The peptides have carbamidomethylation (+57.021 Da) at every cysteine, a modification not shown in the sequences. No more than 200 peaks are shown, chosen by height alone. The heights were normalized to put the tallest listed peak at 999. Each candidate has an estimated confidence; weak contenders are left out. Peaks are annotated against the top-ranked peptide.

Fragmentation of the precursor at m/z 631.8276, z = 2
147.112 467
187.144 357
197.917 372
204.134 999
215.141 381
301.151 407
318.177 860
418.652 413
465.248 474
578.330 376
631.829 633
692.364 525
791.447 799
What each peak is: 147.112 (y1), 204.134 (y2), 301.151 (y3-NH3), 318.177 (y3), 465.248 (y4), 578.330 (y5), 631.829 (precursor 2+), 692.364 (y6), 791.447 (y7)
Sequence: NNDKVNIFNGK [confident, 99%]
Molecular formula: C54H87N17O18
Precursor mass error: -0.7 ppm
Residues whose order the peaks leave open: N1-K4

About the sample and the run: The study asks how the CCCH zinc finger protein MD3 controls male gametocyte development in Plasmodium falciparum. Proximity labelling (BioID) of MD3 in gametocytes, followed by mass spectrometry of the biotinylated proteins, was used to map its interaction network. BioID proximity labelling in gametocytes, streptavidin enrichment of biotinylated proteins, then LC-MS/MS proteomics. Sample conditions: organism: Plasmodium falciparum. The peptides result from digestion with trypsin. Method used for fragmentation: HCD.